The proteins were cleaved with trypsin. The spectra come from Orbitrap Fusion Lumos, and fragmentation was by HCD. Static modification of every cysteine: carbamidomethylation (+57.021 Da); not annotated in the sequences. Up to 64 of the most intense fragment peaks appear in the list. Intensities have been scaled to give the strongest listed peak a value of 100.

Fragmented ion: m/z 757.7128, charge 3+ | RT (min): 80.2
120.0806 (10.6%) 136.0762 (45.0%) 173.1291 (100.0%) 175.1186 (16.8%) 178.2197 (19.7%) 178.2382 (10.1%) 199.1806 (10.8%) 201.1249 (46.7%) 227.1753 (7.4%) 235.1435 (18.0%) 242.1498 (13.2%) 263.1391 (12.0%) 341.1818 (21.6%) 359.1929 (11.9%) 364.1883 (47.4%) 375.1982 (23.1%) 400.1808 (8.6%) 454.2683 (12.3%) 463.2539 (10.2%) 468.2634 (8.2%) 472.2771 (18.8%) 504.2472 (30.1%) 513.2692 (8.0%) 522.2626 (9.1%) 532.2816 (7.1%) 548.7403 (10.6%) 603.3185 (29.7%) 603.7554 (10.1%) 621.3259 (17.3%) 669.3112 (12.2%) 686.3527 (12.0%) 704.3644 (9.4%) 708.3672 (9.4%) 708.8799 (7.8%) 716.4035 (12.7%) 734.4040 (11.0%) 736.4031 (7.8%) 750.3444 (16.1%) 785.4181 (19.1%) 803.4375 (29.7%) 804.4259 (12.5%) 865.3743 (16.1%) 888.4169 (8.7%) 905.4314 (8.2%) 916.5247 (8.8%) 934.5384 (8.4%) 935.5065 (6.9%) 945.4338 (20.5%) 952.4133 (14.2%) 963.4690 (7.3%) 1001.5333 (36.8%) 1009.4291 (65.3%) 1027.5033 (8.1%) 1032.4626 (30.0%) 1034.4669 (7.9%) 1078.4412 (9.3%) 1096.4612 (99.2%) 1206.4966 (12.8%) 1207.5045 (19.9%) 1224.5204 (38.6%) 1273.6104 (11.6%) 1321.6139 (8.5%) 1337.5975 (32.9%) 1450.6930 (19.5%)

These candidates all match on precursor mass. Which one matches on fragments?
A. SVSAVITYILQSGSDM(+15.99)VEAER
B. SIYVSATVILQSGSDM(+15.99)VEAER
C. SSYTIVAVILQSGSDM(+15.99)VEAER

Pick B, SIYVSATVILQSGSDM(+15.99)VEAER.

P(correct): 0.99
Interpreted peaks:
m/z 136.0762: imm Y
m/z 173.1291: a2
m/z 175.1186: y1
m/z 199.1806: int IL-CO
m/z 201.1249: b2
m/z 227.1753: int IL
m/z 235.1435: int YV-CO
m/z 242.1498: int LQ
m/z 263.1391: int YV
m/z 359.1929: int VSAT
m/z 364.1883: b3
m/z 375.1982: y3
m/z 463.2539: b4
m/z 504.2472: y4
m/z 532.2816: b5-H2O
m/z 548.7403: y10++
m/z 603.3185: y5
m/z 603.7554: y11-H2O++
m/z 621.3259: b6
m/z 669.3112: y12++
m/z 686.3527: y6-CH4SO
m/z 704.3644: b7-H2O
m/z 750.3444: y6
m/z 803.4375: b8-H2O
m/z 865.3743: y7
m/z 916.5247: b9-H2O
m/z 934.5384: b9
m/z 945.4338: y9-CH4SO
m/z 952.4133: y8
m/z 1009.4291: y9
m/z 1027.5033: y19-NH3++
m/z 1032.4626: y10-CH4SO
m/z 1078.4412: y10-H2O
m/z 1096.4612: y10
m/z 1206.4966: y11-H2O
m/z 1207.5045: y11-NH3
m/z 1224.5204: y11
m/z 1273.6104: y12-CH4SO
m/z 1337.5975: y12
m/z 1450.6930: y13